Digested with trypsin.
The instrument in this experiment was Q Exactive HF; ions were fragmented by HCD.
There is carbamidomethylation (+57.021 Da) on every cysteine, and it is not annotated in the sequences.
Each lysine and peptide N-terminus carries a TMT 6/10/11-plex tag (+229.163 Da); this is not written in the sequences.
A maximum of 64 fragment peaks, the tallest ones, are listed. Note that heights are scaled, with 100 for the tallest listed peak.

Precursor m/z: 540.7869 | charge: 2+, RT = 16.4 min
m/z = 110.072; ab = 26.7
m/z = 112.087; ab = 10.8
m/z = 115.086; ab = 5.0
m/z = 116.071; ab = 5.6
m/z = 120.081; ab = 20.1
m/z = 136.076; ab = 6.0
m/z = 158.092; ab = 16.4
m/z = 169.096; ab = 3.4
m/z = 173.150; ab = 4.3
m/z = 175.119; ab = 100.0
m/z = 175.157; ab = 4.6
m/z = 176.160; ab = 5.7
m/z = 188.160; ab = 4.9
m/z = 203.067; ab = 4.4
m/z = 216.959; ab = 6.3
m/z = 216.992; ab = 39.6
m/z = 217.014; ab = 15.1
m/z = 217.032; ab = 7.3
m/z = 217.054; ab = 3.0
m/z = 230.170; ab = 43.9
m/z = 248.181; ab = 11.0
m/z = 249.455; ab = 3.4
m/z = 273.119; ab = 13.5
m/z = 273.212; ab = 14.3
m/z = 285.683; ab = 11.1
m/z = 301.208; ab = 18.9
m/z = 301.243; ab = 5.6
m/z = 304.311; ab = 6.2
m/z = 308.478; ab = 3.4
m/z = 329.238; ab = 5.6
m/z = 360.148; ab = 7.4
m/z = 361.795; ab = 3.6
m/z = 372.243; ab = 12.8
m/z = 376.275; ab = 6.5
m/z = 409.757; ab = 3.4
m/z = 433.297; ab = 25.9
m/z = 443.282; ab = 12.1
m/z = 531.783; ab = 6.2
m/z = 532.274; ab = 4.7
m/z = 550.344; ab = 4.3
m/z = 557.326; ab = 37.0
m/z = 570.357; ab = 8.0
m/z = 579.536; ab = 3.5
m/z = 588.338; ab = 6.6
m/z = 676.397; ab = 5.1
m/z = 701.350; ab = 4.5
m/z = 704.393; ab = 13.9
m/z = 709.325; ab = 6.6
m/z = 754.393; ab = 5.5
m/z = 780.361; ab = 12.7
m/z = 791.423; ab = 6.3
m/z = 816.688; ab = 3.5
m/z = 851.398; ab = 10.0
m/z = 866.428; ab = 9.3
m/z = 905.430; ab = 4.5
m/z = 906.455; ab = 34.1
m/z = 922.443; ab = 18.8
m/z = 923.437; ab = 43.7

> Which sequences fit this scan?
AAANFSDR (0.99)

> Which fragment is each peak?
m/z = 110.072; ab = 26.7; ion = n/a
m/z = 112.087; ab = 10.8; ion = R-NH3 immonium
m/z = 115.086; ab = 5.0; ion = n/a
m/z = 116.071; ab = 5.6; ion = n/a
m/z = 120.081; ab = 20.1; ion = F immonium
m/z = 136.076; ab = 6.0; ion = n/a
m/z = 158.092; ab = 16.4; ion = y1-NH3
m/z = 169.096; ab = 3.4; ion = n/a
m/z = 173.150; ab = 4.3; ion = n/a
m/z = 175.119; ab = 100.0; ion = y1
m/z = 175.157; ab = 4.6; ion = n/a
m/z = 176.160; ab = 5.7; ion = n/a
m/z = 188.160; ab = 4.9; ion = n/a
m/z = 203.067; ab = 4.4; ion = int. SD
m/z = 216.959; ab = 6.3; ion = n/a
m/z = 216.992; ab = 39.6; ion = n/a
m/z = 217.014; ab = 15.1; ion = n/a
m/z = 217.032; ab = 7.3; ion = n/a
m/z = 217.054; ab = 3.0; ion = n/a
m/z = 230.170; ab = 43.9; ion = cleaved tag
m/z = 248.181; ab = 11.0; ion = n/a
m/z = 249.455; ab = 3.4; ion = n/a
m/z = 273.119; ab = 13.5; ion = y2-NH3
m/z = 273.212; ab = 14.3; ion = a1
m/z = 285.683; ab = 11.1; ion = n/a
m/z = 301.208; ab = 18.9; ion = b1
m/z = 301.243; ab = 5.6; ion = n/a
m/z = 304.311; ab = 6.2; ion = n/a
m/z = 308.478; ab = 3.4; ion = n/a
m/z = 329.238; ab = 5.6; ion = n/a
m/z = 360.148; ab = 7.4; ion = y3-NH3
m/z = 361.795; ab = 3.6; ion = n/a
m/z = 372.243; ab = 12.8; ion = b2
m/z = 376.275; ab = 6.5; ion = n/a
m/z = 409.757; ab = 3.4; ion = n/a
m/z = 433.297; ab = 25.9; ion = n/a
m/z = 443.282; ab = 12.1; ion = b3
m/z = 531.783; ab = 6.2; ion = precursor-H2O 2+
m/z = 532.274; ab = 4.7; ion = precursor-NH3 2+
m/z = 550.344; ab = 4.3; ion = n/a
m/z = 557.326; ab = 37.0; ion = b4
m/z = 570.357; ab = 8.0; ion = n/a
m/z = 579.536; ab = 3.5; ion = n/a
m/z = 588.338; ab = 6.6; ion = n/a
m/z = 676.397; ab = 5.1; ion = a5
m/z = 701.350; ab = 4.5; ion = n/a
m/z = 704.393; ab = 13.9; ion = b5
m/z = 709.325; ab = 6.6; ion = y6
m/z = 754.393; ab = 5.5; ion = n/a
m/z = 780.361; ab = 12.7; ion = y7
m/z = 791.423; ab = 6.3; ion = b6
m/z = 816.688; ab = 3.5; ion = n/a
m/z = 851.398; ab = 10.0; ion = n/a
m/z = 866.428; ab = 9.3; ion = n/a
m/z = 905.430; ab = 4.5; ion = n/a
m/z = 906.455; ab = 34.1; ion = b7
m/z = 922.443; ab = 18.8; ion = n/a
m/z = 923.437; ab = 43.7; ion = n/a

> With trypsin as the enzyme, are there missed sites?
There are none.

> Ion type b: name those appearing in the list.
b1, b2, b3, b4, b5, b6 and b7.

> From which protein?
CCR4-NOT transcription complex, subunit 1 (Cnot1, G3V7M0), residues 1182 to 1189.

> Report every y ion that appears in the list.
y1, y6 and y7.